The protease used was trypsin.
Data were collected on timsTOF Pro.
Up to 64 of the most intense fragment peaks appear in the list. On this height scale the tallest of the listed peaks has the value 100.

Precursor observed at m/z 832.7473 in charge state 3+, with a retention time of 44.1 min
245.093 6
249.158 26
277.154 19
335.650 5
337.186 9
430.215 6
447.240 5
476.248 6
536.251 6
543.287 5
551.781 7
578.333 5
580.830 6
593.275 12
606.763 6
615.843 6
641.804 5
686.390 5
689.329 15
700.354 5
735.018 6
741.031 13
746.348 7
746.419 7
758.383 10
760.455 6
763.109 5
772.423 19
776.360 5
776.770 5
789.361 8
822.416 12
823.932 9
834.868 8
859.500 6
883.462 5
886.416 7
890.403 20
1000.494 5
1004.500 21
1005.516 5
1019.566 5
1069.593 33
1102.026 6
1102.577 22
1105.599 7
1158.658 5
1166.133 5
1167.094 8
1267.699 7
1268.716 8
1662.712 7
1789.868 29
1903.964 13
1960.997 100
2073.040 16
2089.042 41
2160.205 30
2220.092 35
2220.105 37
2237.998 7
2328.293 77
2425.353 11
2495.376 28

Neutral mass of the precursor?
2495.220 Da, the result of (m/z minus 1.00728) times 3.

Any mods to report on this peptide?
No, none to report.

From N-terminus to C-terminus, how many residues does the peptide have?
21 amino acid residues.

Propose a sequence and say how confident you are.
  YLMQGLFQDGQIVLTYNHAER | confident, 99%

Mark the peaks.
y6 = 789.36 | y7 = 890.40 | y9 = 1102.58 | y9^2 = 551.78 | y13^2 = 758.38 | y14^2 = 822.42 | y16 = 1903.96 | y17 = 1961.00 | y18 = 2089.04 | y19 = 2220.09 | y20^2 = 1167.09 | b2 = 277.15 | b4 = 536.25 | b5 = 593.28 | y19-NH3^2 = 1102.03 | b6-NH3 = 689.33 | a2 = 249.16
Further peaks fit a co-eluting peptide: APPAPIAQILDAAPTPSIAVSPDRK, charge 3, m/z 832.80; its peaks: b4 = 337.19 | b8 = 746.42 | b9 = 859.50 | y10 = 1069.59 | b12 = 1158.66 | y12 = 1267.70 | y21 = 2160.21 | y23 = 2328.29 | y24 = 2425.35